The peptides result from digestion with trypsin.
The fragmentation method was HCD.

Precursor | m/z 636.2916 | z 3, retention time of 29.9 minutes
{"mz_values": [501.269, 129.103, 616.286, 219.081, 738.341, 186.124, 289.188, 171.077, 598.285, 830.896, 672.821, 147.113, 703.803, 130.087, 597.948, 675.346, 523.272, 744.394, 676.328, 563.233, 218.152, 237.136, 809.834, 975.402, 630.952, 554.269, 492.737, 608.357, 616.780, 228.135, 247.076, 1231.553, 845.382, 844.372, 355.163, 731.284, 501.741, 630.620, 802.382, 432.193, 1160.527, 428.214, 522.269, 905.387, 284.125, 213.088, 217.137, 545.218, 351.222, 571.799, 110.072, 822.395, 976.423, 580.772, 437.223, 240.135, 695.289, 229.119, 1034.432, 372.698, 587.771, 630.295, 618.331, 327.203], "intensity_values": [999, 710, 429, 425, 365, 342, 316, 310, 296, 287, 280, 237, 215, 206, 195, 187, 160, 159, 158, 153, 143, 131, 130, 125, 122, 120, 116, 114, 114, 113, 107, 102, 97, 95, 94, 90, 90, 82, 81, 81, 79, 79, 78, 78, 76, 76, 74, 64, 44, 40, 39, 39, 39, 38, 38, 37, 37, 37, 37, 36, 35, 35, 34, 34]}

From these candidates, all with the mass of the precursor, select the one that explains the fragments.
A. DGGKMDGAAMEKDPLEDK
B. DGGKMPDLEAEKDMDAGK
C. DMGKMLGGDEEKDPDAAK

DMGKMLGGDEEKDPDAAK, choice C. How many b and y ions does each candidate match? 1 for A, 1 for B and 23 for C.

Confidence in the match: confident, 99%
What each peak is: 129.10 y1-H2O, 130.09 y1-NH3, 147.11 y1, 186.12 GK internal, 213.09 DP internal, 218.15 y2, 219.08 a2, 228.14 LGG internal, 247.08 b2, 284.13 PDA internal, 289.19 y3, 355.16 PDAA internal, 372.70 y7 2+, 428.21 y8-H2O 2+, 432.19 b4, 437.22 y8 2+, 492.74 y9-H2O 2+, 501.27 y5, 501.74 y9 2+, 545.22 b5-H2O, 554.27 y16 3+, 563.23 b5, 587.77 y11 2+, 597.95 y17 3+, 598.29 y6-H2O, 616.29 y6, 630.30 prec-H2O 3+, 630.62 prec-NH3 3+, 630.95 prec-NH3 3+ isotope, 672.82 y13 2+, 676.33 b6, 695.29 b13-NH3 2+, 703.80 b13 2+, 738.34 y14 2+, 744.39 y7, 802.38 y15 2+, 809.83 b15 2+, 822.40 y16-NH3 2+, 830.90 y16 2+, 905.39 b9, 1034.43 b10, 1231.55 y12